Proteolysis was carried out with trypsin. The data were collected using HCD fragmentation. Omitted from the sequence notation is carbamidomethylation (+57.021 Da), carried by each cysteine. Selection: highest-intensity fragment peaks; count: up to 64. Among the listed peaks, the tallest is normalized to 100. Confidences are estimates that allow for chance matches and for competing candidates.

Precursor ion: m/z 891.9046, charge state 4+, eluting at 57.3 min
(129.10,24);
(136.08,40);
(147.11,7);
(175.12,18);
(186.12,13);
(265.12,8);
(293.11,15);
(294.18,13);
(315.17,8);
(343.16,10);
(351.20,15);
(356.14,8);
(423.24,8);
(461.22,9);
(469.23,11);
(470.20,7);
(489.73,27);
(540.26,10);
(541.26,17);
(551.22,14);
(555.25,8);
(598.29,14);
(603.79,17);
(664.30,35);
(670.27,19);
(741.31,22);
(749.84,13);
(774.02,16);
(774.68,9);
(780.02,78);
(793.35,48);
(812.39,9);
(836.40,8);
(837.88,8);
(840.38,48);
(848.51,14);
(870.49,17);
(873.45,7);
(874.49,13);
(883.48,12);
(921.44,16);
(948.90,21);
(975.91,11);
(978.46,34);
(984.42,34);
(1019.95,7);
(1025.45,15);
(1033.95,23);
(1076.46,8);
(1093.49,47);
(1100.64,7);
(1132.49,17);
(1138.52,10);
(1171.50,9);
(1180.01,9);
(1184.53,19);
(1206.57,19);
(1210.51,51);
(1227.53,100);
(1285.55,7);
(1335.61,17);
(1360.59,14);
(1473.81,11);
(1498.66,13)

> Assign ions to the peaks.
175.12 is y1 | 551.22 is y4 | 664.30 is y5 | 793.35 is y6 | 921.44 is y7 | 978.46 is y8 | 489.73 is y8(2+) | 1093.49 is y9 | 1206.57 is y10 | 603.79 is y10(2+) | 1335.61 is y11 | 1498.66 is y12 | 749.84 is y12(2+) | 780.02 is y20(3+) | 461.22 is b4 | 836.40 is b7 | 1227.53 is b10 | 948.90 is b16(2+) | 984.42 is b17(2+) | 1033.95 is b18(2+) | 1180.01 is b20(2+) | 1076.46 is y9-NH3 | 1210.51 is b10-NH3 | 975.91 is b17-NH3(2+) | 1025.45 is b18-NH3(2+) | 1171.50 is b20-NH3(2+) | 1285.55 is b22-NH3(2+) | 186.12 is int GK | 265.12 is int YE-CO | 293.11 is int YE | 315.17 is int GKE | 555.25 is int PRDAD | 670.27 is int PRDADD | 136.08 is imm Y

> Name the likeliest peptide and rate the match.
* (carb)-RGFGFVEFEDPRDADDAVYELDGKELCSER: 99%

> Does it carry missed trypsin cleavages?
Missed after R1, R12 and K24; count 3.

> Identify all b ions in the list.
b4, b7, b10, b16, b17, b18 and b20.

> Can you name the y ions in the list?
y1, y4, y5, y6, y7, y8, y9, y10, y11, y12 and y20.